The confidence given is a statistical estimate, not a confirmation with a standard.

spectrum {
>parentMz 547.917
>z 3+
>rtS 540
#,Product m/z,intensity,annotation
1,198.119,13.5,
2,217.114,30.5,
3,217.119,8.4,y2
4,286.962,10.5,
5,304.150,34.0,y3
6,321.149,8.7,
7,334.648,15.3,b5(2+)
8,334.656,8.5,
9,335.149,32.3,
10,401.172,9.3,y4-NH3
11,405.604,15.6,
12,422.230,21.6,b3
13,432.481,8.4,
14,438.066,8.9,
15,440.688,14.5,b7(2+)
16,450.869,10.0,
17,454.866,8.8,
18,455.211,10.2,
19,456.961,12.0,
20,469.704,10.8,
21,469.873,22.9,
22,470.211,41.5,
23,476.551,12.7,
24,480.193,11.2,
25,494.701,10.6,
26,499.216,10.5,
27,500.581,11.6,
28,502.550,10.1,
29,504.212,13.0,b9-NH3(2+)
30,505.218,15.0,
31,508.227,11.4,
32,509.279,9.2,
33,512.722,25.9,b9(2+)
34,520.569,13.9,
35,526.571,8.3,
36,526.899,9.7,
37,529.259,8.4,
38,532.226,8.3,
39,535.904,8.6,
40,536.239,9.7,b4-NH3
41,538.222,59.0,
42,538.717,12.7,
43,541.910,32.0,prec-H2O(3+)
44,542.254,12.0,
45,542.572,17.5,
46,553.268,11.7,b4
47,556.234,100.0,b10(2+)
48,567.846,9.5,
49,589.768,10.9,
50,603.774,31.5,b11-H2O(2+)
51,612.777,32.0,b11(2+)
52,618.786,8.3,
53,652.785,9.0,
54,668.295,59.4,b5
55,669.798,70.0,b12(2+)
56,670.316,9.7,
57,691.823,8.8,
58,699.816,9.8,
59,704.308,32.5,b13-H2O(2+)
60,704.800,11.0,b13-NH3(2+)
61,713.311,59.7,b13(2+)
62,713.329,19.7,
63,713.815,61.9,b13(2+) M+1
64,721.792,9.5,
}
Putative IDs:
1. RQHMDPDGSSINSPT [near certain, 99%]
Modified residues: none
Chemical formula: C65H104N22O26S
Cleavages seen: 9 of 14
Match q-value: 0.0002
Precursor neutral mass: 1640.729 Da

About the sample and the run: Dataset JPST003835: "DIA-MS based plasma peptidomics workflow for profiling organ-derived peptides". The sample derives from Mus musculus. Recorded for this sample: material: pancreas; extract: endogenous peptide extract. The workflow contained no protease digestion step. The mass spectrometer was timsTOF HT.